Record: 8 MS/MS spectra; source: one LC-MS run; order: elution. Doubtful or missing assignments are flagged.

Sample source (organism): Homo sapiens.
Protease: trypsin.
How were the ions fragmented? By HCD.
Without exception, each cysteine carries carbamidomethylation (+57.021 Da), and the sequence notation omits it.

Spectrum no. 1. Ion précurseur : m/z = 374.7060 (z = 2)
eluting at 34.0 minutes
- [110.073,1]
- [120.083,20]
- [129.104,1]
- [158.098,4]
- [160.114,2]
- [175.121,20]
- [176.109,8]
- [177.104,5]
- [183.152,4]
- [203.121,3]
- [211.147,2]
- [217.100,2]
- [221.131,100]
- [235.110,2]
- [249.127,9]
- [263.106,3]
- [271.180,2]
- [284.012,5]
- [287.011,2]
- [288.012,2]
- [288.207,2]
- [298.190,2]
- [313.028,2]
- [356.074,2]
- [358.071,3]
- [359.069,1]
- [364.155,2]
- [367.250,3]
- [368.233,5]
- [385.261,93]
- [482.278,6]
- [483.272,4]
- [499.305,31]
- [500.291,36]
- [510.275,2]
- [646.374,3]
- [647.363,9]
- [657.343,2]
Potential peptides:
#1 TFN(+0.98)PIR [near certain]
Fragment ions: 120.083 -> Imm-F, 175.121 -> y1, 183.152 -> int(PI-CO), 211.147 -> int(PI), 221.131 -> a2, 235.110 -> int(FN(+0.98)-CO), 249.127 -> b2, 263.106 -> int(FN(+0.98)), 271.180 -> y2-NH3, 288.207 -> y2, 364.155 -> b3, 367.250 -> y3-H2O, 368.233 -> y3-NH3, 385.261 -> y3, 482.278 -> y4-H2O, 500.291 -> y4, 647.363 -> y5

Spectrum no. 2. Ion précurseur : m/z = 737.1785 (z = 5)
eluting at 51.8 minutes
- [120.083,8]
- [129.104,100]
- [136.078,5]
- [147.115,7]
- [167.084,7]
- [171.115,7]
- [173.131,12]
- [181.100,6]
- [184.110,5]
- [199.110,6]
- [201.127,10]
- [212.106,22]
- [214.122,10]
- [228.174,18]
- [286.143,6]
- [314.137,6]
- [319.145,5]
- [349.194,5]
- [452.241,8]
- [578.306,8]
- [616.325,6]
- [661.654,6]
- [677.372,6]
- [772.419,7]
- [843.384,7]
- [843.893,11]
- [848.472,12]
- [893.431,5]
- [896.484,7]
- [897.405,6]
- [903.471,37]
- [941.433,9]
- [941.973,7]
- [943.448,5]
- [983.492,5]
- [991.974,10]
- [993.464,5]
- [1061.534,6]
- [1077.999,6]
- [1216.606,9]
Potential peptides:
#1 (+42.01)-VKPNPNKTMISLSIGDPTVFGNLPTDPEVTQAMK [toss-up]
Fragment ions: 120.083 -> Imm-F, 129.104 -> y1-H2O, 147.115 -> y1, 286.143 -> int(IGD), 314.137 -> int(DPT), 319.145 -> int(FGN), 349.194 -> y3, 452.241 -> y8++, 578.306 -> y5, 677.372 -> y6, 903.471 -> y8, 1216.606 -> y11

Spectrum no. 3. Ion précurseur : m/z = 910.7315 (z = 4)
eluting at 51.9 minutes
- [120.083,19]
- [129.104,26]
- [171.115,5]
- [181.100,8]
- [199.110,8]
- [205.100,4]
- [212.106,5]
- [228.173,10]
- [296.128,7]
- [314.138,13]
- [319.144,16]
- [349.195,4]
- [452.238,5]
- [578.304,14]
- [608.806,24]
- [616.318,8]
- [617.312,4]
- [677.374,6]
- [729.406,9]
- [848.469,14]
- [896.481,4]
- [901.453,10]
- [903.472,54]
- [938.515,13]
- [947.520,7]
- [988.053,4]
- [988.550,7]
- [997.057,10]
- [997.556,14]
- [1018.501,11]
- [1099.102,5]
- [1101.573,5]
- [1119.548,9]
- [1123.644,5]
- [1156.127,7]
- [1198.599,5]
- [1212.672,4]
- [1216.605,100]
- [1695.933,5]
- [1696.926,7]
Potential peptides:
#1 VKPNPNKTMISLSIGDPTVFGNLPTDPEVTQAMK [very likely]
Fragment ions: 120.083 -> Imm-F, 129.104 -> y1-H2O, 171.115 -> int(IG), 181.100 -> int(PT-H2O), 199.110 -> int(PT), 205.100 -> int(FG), 212.106 -> int(PN), 228.173 -> b2, 296.128 -> int(DPT-H2O), 314.138 -> int(DPT), 319.144 -> int(FGN), 349.195 -> y3, 452.238 -> y8++, 578.304 -> y5, 608.806 -> y11++, 616.318 -> int(PTVFGN), 677.374 -> y6, 848.469 -> b16++, 903.472 -> y8, 938.515 -> b18-H2O++, 947.520 -> b18++, 988.053 -> b19-H2O++, 988.550 -> b19-NH3++, 997.057 -> b19++, 997.556 -> b19++ iso1, 1018.501 -> y9, 1099.102 -> b21++, 1119.548 -> y10, 1123.644 -> b10, 1156.127 -> b22++, 1198.599 -> y11-H2O, 1212.672 -> b23++, 1216.605 -> y11, 1695.933 -> b16, 1696.926 -> b16 iso1

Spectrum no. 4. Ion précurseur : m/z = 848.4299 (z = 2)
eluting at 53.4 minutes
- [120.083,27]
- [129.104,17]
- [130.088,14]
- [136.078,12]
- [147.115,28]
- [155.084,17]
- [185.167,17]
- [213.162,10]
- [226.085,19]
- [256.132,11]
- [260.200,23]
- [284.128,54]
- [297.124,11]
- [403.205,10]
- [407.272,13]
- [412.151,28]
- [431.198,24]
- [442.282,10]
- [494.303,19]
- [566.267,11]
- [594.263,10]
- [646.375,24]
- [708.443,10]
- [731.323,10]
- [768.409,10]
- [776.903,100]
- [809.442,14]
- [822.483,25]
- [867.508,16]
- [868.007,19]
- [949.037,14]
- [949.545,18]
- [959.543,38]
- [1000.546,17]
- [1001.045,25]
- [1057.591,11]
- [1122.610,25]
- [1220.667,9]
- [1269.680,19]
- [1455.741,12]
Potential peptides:
#1 (+42.01)-TPGEFYHNTLSFLK [near certain]
Fragment ions: 120.083 -> Imm-F, 129.104 -> y1-H2O, 130.088 -> y1-NH3, 136.078 -> Imm-Y, 147.115 -> y1, 155.084 -> int(PG), 260.200 -> y2, 284.128 -> int(PGE), 407.272 -> y3, 431.198 -> int(PGEF), 494.303 -> y4, 594.263 -> int(PGEFY), 708.443 -> y6, 731.323 -> int(PGEFYH), 776.903 -> y13++, 822.483 -> y7, 959.543 -> y8, 1122.610 -> y9, 1269.680 -> y10, 1455.741 -> y12

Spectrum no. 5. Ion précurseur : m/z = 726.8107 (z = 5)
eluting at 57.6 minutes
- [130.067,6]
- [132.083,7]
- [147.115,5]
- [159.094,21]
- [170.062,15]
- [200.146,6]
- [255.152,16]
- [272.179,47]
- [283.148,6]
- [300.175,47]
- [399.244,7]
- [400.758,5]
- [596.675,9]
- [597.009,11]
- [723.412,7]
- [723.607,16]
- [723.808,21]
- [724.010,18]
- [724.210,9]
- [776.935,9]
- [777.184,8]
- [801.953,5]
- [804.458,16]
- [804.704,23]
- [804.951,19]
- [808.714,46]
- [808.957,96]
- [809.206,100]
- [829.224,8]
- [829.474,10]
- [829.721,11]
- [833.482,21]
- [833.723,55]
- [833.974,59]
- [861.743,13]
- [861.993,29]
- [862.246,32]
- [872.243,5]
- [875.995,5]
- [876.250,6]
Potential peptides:
#1 WLVPGWRLGWILIHDRRDIFGNEIRDGLVK [toss-up]
Fragment ions: 147.115 -> y1, 159.094 -> Imm-W, 272.179 -> a2, 300.175 -> b2, 399.244 -> b3, 400.758 -> y7++, 596.675 -> y15+++, 597.009 -> y15+++ iso1, 723.412 -> prec-NH3^5, 723.607 -> prec-NH3^5 iso1, 723.808 -> prec-NH3^5 iso2, 724.010 -> prec-NH3^5 iso3

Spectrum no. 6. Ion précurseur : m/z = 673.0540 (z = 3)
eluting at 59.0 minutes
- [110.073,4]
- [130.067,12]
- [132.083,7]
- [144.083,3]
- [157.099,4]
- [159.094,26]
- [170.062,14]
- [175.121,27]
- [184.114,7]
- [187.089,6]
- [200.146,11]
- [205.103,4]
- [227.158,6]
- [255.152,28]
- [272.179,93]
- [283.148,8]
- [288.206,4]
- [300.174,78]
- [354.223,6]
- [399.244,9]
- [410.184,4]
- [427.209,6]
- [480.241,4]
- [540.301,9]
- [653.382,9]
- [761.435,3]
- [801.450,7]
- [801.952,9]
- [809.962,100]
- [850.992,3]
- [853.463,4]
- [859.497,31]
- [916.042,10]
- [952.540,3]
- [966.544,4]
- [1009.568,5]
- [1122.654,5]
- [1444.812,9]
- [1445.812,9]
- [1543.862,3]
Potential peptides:
#1 WLVPGWRLGWILIHDR [near certain]
Fragment ions: 110.073 -> Imm-H, 159.094 -> Imm-W, 175.121 -> y1, 205.103 -> y3-H2O++, 272.179 -> a2, 300.174 -> b2, 399.244 -> b3, 410.184 -> y3-NH3, 427.209 -> y3, 540.301 -> y4, 653.382 -> y5, 761.435 -> y12++, 801.450 -> y13-NH3++, 801.952 -> y13-NH3++ iso1, 809.962 -> y13++, 859.497 -> y14++, 916.042 -> y15++, 952.540 -> y7, 1009.568 -> y8, 1122.654 -> y9

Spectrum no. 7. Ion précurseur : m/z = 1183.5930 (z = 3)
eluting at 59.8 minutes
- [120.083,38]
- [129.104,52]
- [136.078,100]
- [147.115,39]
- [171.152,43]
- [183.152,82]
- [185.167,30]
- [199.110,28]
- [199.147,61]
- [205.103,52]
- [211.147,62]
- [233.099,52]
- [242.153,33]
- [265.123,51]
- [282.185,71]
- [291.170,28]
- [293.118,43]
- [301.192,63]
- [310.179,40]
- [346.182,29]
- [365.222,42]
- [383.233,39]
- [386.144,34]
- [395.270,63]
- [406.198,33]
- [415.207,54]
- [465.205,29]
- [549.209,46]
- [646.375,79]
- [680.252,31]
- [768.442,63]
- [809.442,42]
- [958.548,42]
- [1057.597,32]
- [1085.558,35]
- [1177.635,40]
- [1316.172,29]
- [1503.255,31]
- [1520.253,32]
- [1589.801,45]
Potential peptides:
#1 TMISLSIGDPTVFGNLPTDPEVTQAMKDALDSGK [toss-up]
Fragment ions: 120.083 -> Imm-F, 129.104 -> y1-H2O, 147.115 -> y1, 205.103 -> a2, 233.099 -> b2, 291.170 -> y3, 346.182 -> b3, 406.198 -> y4, 415.207 -> b4-H2O, 1316.172 -> y25++, 1589.801 -> y15

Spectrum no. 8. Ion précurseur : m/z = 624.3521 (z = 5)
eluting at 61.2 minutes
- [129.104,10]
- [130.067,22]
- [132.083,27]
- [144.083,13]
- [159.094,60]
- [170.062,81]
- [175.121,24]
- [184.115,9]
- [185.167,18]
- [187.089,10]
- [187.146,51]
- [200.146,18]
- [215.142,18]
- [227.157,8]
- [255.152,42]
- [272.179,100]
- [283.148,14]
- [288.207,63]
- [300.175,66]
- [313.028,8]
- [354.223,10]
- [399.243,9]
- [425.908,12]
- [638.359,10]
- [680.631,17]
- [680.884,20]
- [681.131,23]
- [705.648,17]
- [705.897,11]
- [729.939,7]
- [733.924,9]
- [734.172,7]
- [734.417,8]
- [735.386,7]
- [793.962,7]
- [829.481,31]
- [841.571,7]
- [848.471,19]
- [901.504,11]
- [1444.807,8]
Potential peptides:
#1 WLVPGWRLGWILIHDRRDIFGNEIR [very likely]
Fragment ions: 159.094 -> Imm-W, 175.121 -> y1, 272.179 -> a2, 288.207 -> y2, 300.175 -> b2, 399.243 -> b3, 425.908 -> y10+++, 638.359 -> y10++, 735.386 -> y6, 848.471 -> y7